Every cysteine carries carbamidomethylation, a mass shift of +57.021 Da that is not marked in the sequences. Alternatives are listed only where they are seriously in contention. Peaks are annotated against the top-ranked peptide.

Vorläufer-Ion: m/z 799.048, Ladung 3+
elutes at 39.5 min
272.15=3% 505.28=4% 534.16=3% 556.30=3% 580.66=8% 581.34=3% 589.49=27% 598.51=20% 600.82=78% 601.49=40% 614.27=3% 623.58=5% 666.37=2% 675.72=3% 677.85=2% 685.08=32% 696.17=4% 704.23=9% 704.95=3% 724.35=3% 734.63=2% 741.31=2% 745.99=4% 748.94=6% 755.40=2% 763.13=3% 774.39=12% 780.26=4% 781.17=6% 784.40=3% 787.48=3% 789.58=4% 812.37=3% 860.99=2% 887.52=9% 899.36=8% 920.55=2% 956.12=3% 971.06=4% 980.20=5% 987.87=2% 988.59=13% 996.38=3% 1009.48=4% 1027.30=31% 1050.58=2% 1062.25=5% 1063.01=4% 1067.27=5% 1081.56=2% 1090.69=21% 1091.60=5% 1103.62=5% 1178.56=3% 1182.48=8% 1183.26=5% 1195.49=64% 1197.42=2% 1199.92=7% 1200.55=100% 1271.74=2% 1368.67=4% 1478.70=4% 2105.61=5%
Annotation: 272.15 = y2 +PR; 614.27 = y5 +ENV; 774.39 = y6 +C; 887.52 = y7 +I; 988.59 = y8 +T; 1103.62 = y9 +N(+0.98); 1200.55 = y10 +P; 600.82 = y10++; 1271.74 = y11 +A; 1368.67 = y12 +P; 685.08 = y12++; 748.94 = y13++ +Q; 920.55 = y17++; 971.06 = y18++ +T; 1090.69 = y21++ +PAA; 556.30 = b6; 784.40 = b9 +GGN; 899.36 = b10 +D; 1027.30 = b11 +Q; 1195.49 = b13 +PA; 598.51 = b13++; 704.23 = b15++ +PN(+0.98); 956.12 = b19++; 1182.48 = y10-H2O; 1478.70 = y13-H2O; 1081.56 = y21-H2O++; 1009.48 = b11-H2O; 505.28 = b11-H2O++; 1178.56 = b13-NH3; 589.49 = b13-H2O++; 745.99 = b16-H2O++
Peptide call: SKPAATGGNDQPAPN(+0.98)TICENVPR
Chance of being right: 99%
Modifications: deamidation on N15 | Elemental formula: C98H159N31O37S | Theoretical neutral mass: 2394.1234 Da | Bond coverage: 15 of 22 | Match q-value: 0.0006 | Organism: Nephila pilipes | Precursor neutral mass: 2394.122 Da | Order not shown by the fragments: S1-K2, P3-A5, G7-N9, N20-V21, P22-R23

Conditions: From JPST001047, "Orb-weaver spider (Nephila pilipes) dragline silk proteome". Source species: Nephila pilipes. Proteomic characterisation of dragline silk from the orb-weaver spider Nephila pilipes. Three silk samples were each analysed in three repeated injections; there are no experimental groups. Dragline silk proteins analysed by LC-MS/MS on an LTQ Orbitrap. Experimental condition: material: dragline silk. The sample was digested using trypsin. Source instrument: LTQ Orbitrap. Expect fragment mass errors of up to 0.5 m/z.